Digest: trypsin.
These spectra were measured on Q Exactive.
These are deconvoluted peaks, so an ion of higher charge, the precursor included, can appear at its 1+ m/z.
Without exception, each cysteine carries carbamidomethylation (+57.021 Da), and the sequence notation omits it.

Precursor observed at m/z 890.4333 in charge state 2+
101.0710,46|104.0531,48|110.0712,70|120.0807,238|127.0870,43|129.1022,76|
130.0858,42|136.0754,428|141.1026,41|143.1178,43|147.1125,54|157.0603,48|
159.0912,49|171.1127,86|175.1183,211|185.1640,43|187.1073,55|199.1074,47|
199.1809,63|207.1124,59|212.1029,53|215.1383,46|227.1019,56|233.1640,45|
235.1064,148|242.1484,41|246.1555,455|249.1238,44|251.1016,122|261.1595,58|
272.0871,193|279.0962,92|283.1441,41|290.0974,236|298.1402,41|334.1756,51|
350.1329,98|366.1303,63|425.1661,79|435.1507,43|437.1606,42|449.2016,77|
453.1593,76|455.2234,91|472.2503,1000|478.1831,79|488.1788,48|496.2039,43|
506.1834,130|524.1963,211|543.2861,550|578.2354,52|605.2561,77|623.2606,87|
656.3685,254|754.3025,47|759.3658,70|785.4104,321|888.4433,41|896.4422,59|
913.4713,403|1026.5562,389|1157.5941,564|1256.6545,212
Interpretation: SSDYAVMLQELAPEAR (99%)
Chemical formula: C76H122N20O27S
Calculated monoisotopic mass: 1778.8509 Da
Precursor mass error: +0.6 ppm
Intensity explained: 84%
Backbone bonds with an ion: 12 of 15
Precursor neutral mass: 1778.852 Da
Explained peaks: y1 (175.1183), y2 (246.1555), y4 (472.2503), y5 (543.2861), y6 (656.3685), y7 (785.4104), y8 (913.4713), y9 (1026.5562), y10 (1157.5941), y11 (1256.6545), b3 (290.0974), b4 (453.1593), b5 (524.1963), b6 (623.2606), b7 (754.3025), y4-17 (455.2234), y8-17 (896.4422), b2-18 (157.0603), b3-18 (272.0871), b4-18 (435.1507), b5-18 (506.1834), b6-18 (605.2561), a4 (425.1661), a5 (496.2039), AV-28 internal (143.1178), AV internal (171.1127), PE-28 internal (199.1074), YA-28 internal (207.1124), PE internal (227.1019), YA internal (235.1064), LQ internal (242.1484), DY-28 internal (251.1016), DY internal (279.0962), APE internal (298.1402), YAV internal (334.1756), DYA internal (350.1329), SDY internal (366.1303), DYAV internal (449.2016), imm(Q) (101.0710), imm(M) (104.0531), imm(Y) (136.0754)